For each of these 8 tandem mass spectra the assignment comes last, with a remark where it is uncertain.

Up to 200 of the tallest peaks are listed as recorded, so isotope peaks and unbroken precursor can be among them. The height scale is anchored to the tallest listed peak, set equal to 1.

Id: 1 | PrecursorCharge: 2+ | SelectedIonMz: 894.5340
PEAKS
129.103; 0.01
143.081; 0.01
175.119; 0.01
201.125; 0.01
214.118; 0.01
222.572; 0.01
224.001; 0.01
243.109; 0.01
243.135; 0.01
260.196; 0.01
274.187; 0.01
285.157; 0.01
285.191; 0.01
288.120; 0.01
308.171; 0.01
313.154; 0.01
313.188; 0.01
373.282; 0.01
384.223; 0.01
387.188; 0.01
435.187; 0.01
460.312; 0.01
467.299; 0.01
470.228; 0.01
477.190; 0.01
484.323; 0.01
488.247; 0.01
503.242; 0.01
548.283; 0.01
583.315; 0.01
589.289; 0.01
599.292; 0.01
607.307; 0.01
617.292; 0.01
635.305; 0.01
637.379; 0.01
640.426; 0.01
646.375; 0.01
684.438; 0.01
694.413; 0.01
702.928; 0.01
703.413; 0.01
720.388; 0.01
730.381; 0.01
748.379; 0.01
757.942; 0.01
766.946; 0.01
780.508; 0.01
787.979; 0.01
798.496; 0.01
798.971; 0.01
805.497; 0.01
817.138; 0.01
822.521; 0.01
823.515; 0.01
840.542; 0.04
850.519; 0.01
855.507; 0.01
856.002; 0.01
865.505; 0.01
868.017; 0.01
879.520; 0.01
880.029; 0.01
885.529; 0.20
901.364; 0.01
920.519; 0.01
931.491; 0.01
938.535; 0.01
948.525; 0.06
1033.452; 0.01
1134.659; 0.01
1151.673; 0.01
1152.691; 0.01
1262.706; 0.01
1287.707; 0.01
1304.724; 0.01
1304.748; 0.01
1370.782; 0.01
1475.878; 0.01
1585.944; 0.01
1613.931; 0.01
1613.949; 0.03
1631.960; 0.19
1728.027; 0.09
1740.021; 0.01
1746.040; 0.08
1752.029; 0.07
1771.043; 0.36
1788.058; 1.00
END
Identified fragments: 175.119 = y1 +R | 274.187 = y2 +V | 484.323 = y4 +PI | 640.426 = y5 +R | 840.542 = y7 +SL | 1151.673 = y10 +PVD | 702.928 = y12^2+ +PR | 1475.878 = y13 +A | 787.979 = y14^2+ +V | 143.081 = b2 +AA | 214.118 = b3 +A | 313.188 = b4 +V | 384.223 = b5 +A | 637.379 = b7 +PR | 948.525 = b10 +PVD | 1304.748 = b13 +SLR | 757.942 = b15^2+ +PI | 1613.949 = b16 +V | 467.299 = y4-NH3 | 822.521 = y7-H2O | 823.515 = y7-NH3 | 938.535 = y8-NH3 | 1134.659 = y10-NH3 | 694.413 = y12-NH3^2+ | 931.491 = b10-NH3 | 1287.707 = b13-NH3 | 798.971 = b16-NH3^2+ | 285.191 = a4 | 1585.944 = a16 | 885.529 = parent-H2O^2+ | 1788.058 = parent
What it could be:
1) AAAVAPRPVDSLRPIVR | tentative
Precursor neutral mass: 1787.053 Da

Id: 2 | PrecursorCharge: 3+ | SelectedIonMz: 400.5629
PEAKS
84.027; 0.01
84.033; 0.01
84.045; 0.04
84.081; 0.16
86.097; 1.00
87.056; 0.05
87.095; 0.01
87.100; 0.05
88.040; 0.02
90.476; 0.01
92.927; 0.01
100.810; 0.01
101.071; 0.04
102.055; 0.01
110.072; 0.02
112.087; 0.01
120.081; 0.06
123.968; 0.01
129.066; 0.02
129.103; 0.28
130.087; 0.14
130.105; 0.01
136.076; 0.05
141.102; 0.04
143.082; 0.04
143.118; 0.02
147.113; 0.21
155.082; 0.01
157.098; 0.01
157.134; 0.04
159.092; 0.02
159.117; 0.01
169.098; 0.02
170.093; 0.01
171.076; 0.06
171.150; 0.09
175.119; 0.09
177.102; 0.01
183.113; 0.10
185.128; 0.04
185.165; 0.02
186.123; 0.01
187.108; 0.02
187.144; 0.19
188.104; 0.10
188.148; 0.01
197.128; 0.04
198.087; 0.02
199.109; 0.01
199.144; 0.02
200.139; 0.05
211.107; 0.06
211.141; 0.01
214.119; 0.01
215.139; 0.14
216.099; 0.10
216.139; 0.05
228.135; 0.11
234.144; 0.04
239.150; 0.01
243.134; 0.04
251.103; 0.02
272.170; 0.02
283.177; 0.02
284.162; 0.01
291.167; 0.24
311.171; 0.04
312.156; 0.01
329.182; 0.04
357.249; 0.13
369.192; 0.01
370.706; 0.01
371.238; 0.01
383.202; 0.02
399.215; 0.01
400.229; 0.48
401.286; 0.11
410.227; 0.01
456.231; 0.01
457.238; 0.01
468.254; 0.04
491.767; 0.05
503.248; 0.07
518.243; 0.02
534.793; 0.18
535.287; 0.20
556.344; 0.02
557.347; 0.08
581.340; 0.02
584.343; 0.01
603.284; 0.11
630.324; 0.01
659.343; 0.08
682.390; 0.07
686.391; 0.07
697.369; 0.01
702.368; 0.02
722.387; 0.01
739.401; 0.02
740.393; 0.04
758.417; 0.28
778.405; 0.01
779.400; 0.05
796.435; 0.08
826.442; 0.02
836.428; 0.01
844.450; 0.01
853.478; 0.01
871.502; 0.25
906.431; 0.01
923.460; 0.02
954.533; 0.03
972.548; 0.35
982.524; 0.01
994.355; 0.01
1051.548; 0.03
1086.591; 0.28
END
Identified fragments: 147.113 = y1 +K | 234.144 = y2 +S | 291.167 = y3 +G | 503.248 = y5 +PD | 659.343 = y6 +R | 758.417 = y7 +V | 871.502 = y8 +L | 972.548 = y9 +T | 1086.591 = y10 +N | 228.135 = b2 +IN | 329.182 = b3 +T | 129.103 = y1-H2O | 130.087 = y1-NH3 | 370.706 = y7-H2O^2+ | 954.533 = y9-H2O | 534.793 = y10-H2O^2+ | 535.287 = y10-NH3^2+ | 211.107 = b2-NH3 | 311.171 = b3-H2O | 312.156 = b3-NH3 | 200.139 = a2 | 187.144 = internal TL-CO | 188.104 = internal NT-CO | 197.128 = internal TL-H2O | 198.087 = internal NT-H2O | 215.139 = internal TL | 216.099 = internal NT | 468.254 = internal VRPD | 84.081 = imm(K-NH3) | 86.097 = imm(L/I) | 87.056 = imm(N) | 88.040 = imm(D) | 112.087 = imm(R-NH3) | 87.100 = imm(L/I) isotope | 130.105 = y1-H2O isotope | 188.148 = internal TL-CO isotope
What it could be:
1) INTLVRPDGSK | confident
Modifications: none
Source protein: Large ribosomal subunit protein uL23 N-terminal domain-containing protein (BJF96_g4619, A0A2J8ECE3)
Precursor neutral mass: 1198.667 Da

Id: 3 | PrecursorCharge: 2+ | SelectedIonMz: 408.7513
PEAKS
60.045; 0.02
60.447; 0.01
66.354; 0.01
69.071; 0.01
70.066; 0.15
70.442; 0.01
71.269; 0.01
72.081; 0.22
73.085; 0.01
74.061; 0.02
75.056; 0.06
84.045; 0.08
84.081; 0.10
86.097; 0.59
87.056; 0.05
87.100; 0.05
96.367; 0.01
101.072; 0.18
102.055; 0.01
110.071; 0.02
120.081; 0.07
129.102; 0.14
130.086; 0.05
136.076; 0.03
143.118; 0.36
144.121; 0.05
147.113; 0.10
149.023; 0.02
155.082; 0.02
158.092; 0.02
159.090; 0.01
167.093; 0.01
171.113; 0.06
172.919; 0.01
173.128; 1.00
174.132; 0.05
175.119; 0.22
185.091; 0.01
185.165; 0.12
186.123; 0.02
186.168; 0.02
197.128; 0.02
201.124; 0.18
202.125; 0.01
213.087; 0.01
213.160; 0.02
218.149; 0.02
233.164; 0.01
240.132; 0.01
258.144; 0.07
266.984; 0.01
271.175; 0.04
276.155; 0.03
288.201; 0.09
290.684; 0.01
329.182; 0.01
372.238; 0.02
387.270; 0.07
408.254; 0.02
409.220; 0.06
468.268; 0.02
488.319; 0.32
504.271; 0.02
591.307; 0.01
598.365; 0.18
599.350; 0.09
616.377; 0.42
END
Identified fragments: 175.119 = y1 +R | 288.201 = y2 +I | 387.270 = y3 +V | 488.319 = y4 +T | 616.377 = y5 +Q | 201.124 = b2 +SL | 329.182 = b3 +Q | 158.092 = y1-NH3 | 271.175 = y2-NH3 | 598.365 = y5-H2O | 599.350 = y5-NH3 | 60.045 = a1 | 173.128 = a2 | 185.165 = internal VI-CO | 213.160 = internal VI | 72.081 = imm(V) | 74.061 = imm(T) | 84.045 = imm(Q-NH3) | 86.097 = imm(L/I) | 101.072 = imm(Q) | 73.085 = imm(V) isotope | 87.100 = imm(L/I) isotope | 174.132 = a2 isotope | 186.168 = internal VI-CO isotope | 202.125 = b2 isotope
What it could be:
1) SLQTVIR | confident
Modifications: none
Source protein: Dihydroneopterin aldolase/epimerase domain-containing protein (BJF96_g7535, A0A2J8BWV5)
Precursor neutral mass: 815.488 Da

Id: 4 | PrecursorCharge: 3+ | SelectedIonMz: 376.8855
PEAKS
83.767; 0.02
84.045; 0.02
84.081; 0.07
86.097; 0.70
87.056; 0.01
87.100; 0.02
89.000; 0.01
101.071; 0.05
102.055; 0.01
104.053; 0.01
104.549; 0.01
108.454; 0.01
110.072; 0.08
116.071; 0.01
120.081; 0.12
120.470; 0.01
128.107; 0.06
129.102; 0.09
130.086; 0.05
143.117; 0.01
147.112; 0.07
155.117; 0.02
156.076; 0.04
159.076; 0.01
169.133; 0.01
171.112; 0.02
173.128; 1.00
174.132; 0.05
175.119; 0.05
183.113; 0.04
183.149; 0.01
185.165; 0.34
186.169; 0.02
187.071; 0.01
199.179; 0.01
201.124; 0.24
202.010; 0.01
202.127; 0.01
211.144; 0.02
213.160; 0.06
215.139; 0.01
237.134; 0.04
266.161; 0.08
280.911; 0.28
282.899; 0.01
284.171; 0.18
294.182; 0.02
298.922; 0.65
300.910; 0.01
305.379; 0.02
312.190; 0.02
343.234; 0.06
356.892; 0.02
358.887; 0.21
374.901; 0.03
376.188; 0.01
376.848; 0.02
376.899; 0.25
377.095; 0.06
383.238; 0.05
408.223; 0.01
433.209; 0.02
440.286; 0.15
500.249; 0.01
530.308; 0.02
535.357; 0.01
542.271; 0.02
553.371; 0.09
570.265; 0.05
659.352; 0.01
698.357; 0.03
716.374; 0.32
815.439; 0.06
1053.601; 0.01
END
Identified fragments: 147.112 = y1 +K | 284.171 = y2 +H | 383.238 = y3 +V | 530.308 = y4 +F | 659.352 = y5 +E | 716.374 = y6 +G | 815.439 = y7 +V | 408.223 = y7^2+ | 213.160 = b2 +IV | 129.102 = y1-H2O | 130.086 = y1-NH3 | 266.161 = y2-H2O | 698.357 = y6-H2O | 185.165 = a2 | 376.188 = internal EFV | 433.209 = internal VGEF | 84.045 = imm(E-H2O) | 84.081 = imm(K-NH3) | 86.097 = imm(L/I) | 102.055 = imm(E) | 110.072 = imm(H) | 120.081 = imm(F) | 87.100 = imm(L/I) isotope | 186.169 = a2 isotope
What it could be:
1) IVTVGEFVHK | confident
Modifications: none
Source protein: Endonuclease/exonuclease/phosphatase domain-containing protein (BJF96_g9246, A0A2J8FC20)
Precursor neutral mass: 1127.635 Da

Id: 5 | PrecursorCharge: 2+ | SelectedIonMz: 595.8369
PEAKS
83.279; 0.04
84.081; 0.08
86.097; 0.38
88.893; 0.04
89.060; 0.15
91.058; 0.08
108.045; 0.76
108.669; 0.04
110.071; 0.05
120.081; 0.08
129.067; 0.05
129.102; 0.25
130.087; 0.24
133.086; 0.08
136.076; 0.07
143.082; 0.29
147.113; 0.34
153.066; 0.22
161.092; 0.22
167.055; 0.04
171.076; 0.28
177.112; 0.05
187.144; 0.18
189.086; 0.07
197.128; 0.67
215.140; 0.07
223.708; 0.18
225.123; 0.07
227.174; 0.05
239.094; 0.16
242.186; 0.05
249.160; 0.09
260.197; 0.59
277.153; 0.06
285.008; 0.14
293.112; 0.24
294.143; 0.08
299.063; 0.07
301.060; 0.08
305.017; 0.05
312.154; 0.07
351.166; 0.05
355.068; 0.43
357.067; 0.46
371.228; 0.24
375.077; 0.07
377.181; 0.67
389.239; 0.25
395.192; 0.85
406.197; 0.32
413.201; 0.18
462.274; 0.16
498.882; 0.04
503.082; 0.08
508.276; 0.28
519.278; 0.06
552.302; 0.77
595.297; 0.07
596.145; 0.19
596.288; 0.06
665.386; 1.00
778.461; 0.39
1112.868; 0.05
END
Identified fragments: 147.113 = y1 +K | 260.197 = y2 +L | 389.239 = y3 +E | 552.302 = y4 +Y | 665.386 = y5 +L | 225.123 = b2 +(pyro)-QI | 312.154 = b3 +S | 413.201 = b4 +T | 129.102 = y1-H2O | 130.087 = y1-NH3 | 242.186 = y2-H2O | 371.228 = y3-H2O | 294.143 = b3-H2O | 395.192 = b4-H2O | 508.276 = b5-H2O | 197.128 = a2 | 161.092 = internal ST-CO | 171.076 = internal ST-H2O | 187.144 = internal TL-CO | 189.086 = internal ST | 215.140 = internal TL | 227.174 = internal LL | 249.160 = internal LY-CO | 277.153 = internal LY | 293.112 = internal YE | 406.197 = internal LYE | 519.278 = internal LLYE | 84.081 = imm(K-NH3) | 86.097 = imm(L/I) | 136.076 = imm(Y)
What it could be:
1) (pyro)-QISTLLYELK | confident
Modifications: cyclisation to pyroglutamate on the N-terminus
Source protein: 3-ketoacyl-CoA thiolase (BJF96_g2955, A0A2J8E927)
Precursor neutral mass: 1189.659 Da

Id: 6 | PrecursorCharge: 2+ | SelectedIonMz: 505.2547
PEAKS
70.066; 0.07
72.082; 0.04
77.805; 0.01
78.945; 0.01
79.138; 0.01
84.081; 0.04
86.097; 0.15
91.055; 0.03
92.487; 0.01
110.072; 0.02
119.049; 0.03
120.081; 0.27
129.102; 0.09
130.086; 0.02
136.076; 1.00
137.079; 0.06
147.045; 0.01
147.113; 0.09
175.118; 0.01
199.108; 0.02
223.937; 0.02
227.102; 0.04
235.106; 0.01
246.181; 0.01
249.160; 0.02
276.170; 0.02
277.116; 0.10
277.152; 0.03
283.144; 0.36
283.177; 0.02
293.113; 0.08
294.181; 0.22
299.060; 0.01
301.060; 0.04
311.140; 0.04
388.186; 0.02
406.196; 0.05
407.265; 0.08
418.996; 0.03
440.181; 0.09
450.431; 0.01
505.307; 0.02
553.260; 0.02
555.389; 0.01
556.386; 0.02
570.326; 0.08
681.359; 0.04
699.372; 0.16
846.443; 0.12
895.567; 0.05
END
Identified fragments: 147.113 = y1 +K | 294.181 = y2 +F | 407.265 = y3 +L | 570.326 = y4 +Y | 699.372 = y5 +E | 846.443 = y6 +F | 311.140 = b2 +YF | 440.181 = b3 +E | 129.102 = y1-H2O | 130.086 = y1-NH3 | 276.170 = y2-H2O | 277.152 = y2-NH3 | 681.359 = y5-H2O | 283.144 = a2 | 277.116 = internal FE | 293.113 = internal EY | 388.186 = internal EYL-H2O | 406.196 = internal EYL | 84.081 = imm(K-NH3) | 86.097 = imm(L/I) | 120.081 = imm(F) | 136.076 = imm(Y) | 137.079 = imm(Y) isotope
What it could be:
1) YFEYLFK | confident
Modifications: none
Source protein: Catalase-peroxidase (katG, A0A2J8CR15)
Precursor neutral mass: 1008.495 Da

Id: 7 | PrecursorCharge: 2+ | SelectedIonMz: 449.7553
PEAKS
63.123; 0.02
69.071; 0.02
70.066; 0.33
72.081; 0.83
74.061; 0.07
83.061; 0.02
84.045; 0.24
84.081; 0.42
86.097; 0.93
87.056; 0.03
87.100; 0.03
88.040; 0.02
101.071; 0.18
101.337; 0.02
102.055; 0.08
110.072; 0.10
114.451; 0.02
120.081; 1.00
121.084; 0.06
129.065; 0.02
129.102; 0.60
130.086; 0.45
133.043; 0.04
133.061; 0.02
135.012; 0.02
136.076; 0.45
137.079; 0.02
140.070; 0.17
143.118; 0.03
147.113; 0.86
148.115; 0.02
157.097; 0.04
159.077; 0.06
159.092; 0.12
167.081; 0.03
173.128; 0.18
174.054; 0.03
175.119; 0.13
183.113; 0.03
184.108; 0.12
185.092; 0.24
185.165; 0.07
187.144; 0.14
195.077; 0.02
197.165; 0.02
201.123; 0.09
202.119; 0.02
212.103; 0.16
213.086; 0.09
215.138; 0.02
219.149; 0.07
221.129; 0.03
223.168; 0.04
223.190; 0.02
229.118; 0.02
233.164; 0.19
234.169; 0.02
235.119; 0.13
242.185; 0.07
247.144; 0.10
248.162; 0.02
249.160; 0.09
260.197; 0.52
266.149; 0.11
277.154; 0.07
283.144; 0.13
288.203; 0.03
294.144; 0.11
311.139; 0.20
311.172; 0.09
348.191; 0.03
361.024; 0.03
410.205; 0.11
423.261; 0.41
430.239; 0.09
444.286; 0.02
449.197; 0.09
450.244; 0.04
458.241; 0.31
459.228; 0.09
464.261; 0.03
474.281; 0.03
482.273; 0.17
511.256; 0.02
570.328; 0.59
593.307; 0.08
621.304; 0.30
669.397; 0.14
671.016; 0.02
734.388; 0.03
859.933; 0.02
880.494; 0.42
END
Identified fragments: 147.113 = y1 +K | 260.197 = y2 +L | 423.261 = y3 +Y | 570.328 = y4 +F | 669.397 = y5 +V | 129.102 = y1-H2O | 130.086 = y1-NH3 | 242.185 = y2-H2O | 277.154 = y4-NH3^2+ | 212.103 = b2-H2O | 213.086 = b2-NH3 | 311.172 = b3-H2O | 458.241 = b4-H2O | 459.228 = b4-NH3 | 621.304 = b5-H2O | 734.388 = b6-H2O | 101.071 = a1 | 202.119 = a2 | 173.128 = internal TV-CO | 183.113 = internal TV-H2O | 201.123 = internal TV | 219.149 = internal VF-CO | 247.144 = internal VF | 283.144 = internal FY-CO | 311.139 = internal FY | 348.191 = internal TVF | 410.205 = internal VFY | 511.256 = internal TVFY | 72.081 = imm(V) | 74.061 = imm(T) | 84.045 = imm(Q-NH3) | 84.081 = imm(K-NH3) | 86.097 = imm(L/I) | 120.081 = imm(F) | 136.076 = imm(Y) | 87.100 = imm(L/I) isotope | 121.084 = imm(F) isotope | 137.079 = imm(Y) isotope | 148.115 = y1 isotope
What it could be:
1) QTVFYLK | confident
Modifications: none
Source protein: HNRNP arginine N-methyltransferase (BJF96_g2242, A0A444S8E5)
Precursor neutral mass: 897.496 Da

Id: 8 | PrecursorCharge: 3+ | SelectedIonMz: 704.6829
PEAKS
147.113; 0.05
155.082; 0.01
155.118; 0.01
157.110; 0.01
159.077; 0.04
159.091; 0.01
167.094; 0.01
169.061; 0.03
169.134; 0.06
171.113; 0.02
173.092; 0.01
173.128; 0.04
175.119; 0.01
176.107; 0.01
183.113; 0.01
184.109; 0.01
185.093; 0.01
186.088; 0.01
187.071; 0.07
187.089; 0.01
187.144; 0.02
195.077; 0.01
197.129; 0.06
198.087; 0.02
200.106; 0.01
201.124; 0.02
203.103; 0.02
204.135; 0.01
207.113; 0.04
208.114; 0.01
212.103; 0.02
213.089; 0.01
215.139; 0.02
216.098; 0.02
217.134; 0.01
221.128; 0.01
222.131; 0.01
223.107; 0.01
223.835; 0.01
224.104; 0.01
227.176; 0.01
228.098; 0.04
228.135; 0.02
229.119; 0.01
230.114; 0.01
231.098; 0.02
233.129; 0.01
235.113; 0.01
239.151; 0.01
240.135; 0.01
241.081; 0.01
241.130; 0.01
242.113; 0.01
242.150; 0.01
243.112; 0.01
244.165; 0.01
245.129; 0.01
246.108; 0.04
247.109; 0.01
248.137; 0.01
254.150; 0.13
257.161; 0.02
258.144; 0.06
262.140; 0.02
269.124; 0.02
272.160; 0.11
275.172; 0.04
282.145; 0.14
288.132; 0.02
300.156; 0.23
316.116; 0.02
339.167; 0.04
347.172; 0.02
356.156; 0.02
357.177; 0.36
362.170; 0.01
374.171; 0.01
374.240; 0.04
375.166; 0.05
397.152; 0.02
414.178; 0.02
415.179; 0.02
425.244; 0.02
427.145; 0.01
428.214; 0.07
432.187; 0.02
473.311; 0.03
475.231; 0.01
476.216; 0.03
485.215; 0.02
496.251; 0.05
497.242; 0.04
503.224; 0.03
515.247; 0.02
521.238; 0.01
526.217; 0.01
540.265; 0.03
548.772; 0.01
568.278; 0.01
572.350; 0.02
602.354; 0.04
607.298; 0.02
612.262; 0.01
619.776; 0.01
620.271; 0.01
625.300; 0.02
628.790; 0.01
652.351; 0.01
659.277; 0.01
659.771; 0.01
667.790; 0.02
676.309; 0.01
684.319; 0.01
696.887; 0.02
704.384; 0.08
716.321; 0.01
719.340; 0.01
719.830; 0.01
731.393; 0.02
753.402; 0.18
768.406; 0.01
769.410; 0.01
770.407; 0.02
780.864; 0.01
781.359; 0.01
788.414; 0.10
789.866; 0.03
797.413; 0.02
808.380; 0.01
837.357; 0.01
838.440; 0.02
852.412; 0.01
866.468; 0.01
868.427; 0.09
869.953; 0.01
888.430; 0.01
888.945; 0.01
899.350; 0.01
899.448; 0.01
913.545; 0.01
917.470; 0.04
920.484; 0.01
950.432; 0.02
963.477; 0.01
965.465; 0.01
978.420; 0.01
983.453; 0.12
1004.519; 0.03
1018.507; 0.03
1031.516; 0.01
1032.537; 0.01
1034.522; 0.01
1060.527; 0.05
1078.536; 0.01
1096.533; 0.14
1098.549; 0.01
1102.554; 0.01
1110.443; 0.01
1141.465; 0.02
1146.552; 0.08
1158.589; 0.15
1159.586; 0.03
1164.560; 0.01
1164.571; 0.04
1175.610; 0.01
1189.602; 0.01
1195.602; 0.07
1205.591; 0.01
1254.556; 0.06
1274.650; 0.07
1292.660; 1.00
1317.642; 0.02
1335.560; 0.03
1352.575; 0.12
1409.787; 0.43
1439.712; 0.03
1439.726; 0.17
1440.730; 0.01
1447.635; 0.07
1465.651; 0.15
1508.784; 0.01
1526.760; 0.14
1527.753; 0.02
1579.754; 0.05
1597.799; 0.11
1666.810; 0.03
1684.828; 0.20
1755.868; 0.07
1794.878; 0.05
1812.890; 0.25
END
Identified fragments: 147.113 = y1 +K | 262.140 = y2 +D | 200.106 = y3^2+ +H | 496.251 = y4 +P | 652.351 = y5 +R | 753.402 = y6 +T | 868.427 = y7 +D | 983.453 = y8 +D | 1096.533 = y9 +L | 548.772 = y9^2+ | 1195.602 = y10 +V | 1292.660 = y11 +P | 1439.726 = y12 +F | 1526.760 = y13 +S | 1597.799 = y14 +A | 1684.828 = y15 +S | 1755.868 = y16 +A | 1812.890 = y17 +G | 187.071 = b2 +(ac)-GS | 300.156 = b3 +L | 357.177 = b4 +G | 428.214 = b5 +A | 515.247 = b6 +S | 1078.536 = y9-H2O | 1274.650 = y11-H2O | 1666.810 = y15-H2O | 1794.878 = y17-H2O | 169.061 = b2-H2O | 282.145 = b3-H2O | 339.167 = b4-H2O | 568.278 = b7-H2O | 159.077 = a2 | 272.160 = a3 | 169.134 = internal PV-CO | 171.113 = internal LG | 173.128 = internal SL-CO | 183.113 = internal SL-H2O | 197.129 = internal PV | 198.087 = internal GAS-H2O | 201.124 = internal SL | 212.103 = internal ASA-H2O | 216.098 = internal GAS | 217.134 = internal FP-CO | 228.098 = internal SAS-H2O | 229.119 = internal LD | 230.114 = internal ASA | 240.135 = internal SLG-H2O | 242.150 = internal LGA | 245.129 = internal FP | 246.108 = internal SAS | 258.144 = internal SLG | 540.265 = internal PVLDD | 247.109 = internal SAS isotope | 1440.730 = y12 isotope | 1527.753 = y13 isotope
What it could be:
1) (ac)-GSLGASASFPVLDDTRPHDK | confident
Modifications: acetylation on the N-terminus
Source protein: Indoleamine 2,3-dioxygenase family protein (BJF96_g7227, A0AA45AKA3)
Precursor neutral mass: 2111.027 Da

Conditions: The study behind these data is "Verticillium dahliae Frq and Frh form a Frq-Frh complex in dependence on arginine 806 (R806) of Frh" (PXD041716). In terms of species, the sample is from Verticillium dahliae JR2. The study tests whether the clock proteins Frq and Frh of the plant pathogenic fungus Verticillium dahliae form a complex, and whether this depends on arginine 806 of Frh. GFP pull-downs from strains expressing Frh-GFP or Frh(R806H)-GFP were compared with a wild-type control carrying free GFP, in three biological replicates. Protease for the digest: trypsin. Instrument: Q Exactive HF. The software merged each recognised isotope cluster into one peak at charge 1.